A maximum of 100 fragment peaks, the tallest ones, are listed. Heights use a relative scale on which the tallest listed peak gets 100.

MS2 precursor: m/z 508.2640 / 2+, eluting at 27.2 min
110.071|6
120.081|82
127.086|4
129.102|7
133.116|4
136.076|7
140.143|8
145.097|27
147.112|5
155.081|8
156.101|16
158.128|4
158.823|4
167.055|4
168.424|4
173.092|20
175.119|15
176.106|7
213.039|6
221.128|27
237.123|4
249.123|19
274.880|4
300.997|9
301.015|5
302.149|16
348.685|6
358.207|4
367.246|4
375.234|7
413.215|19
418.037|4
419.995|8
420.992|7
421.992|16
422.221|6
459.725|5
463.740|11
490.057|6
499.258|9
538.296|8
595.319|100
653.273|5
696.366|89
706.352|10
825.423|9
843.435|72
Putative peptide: ATFTGYK[+72.0211]R 0.90
Chemical formula: C46H70N12O14
Monoisotopic mass: 1014.5134 Da
Precursor mass error: +0.0 ppm
Bonds covered: 6 of 7
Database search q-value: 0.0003
Observed mass: 1014.513 Da
Order not fixed by the main ion series: A1-T2
Assigned peaks:
m/z 595.32: y4
m/z 696.37: y5
m/z 120.08: imm F
m/z 843.44: y6
m/z 145.10: a2
m/z 221.13: int(TF-28)
m/z 173.09: b2
m/z 249.12: int(TF)
m/z 413.22: y6-18(2+)
m/z 302.15: b3-18
m/z 175.12: y1
m/z 463.74: y7-18(2+)
m/z 499.26: precursor-18(2+)
m/z 825.42: y6-18
m/z 538.30: y3
m/z 155.08: b2-18
m/z 136.08: imm Y
m/z 375.23: y2
m/z 422.22: y6(2+)
m/z 348.69: y5(2+)
m/z 358.21: y2-17

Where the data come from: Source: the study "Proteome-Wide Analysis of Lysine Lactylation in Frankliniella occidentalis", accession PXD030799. Species: Frankliniella sp. BIOUG14947-G11. Survey of lysine lactylation across the proteome of the western flower thrips, a vector of plant viruses. Whole thrips proteins were digested and lactylated peptides were enriched with an anti-lactyllysine antibody; there are no experimental groups. Sample conditions: material: whole insect; extract: anti-lactyllysine immunoaffinity enrichment. The proteins underwent trypsin digestion. Measured on Q Exactive HF (HCD).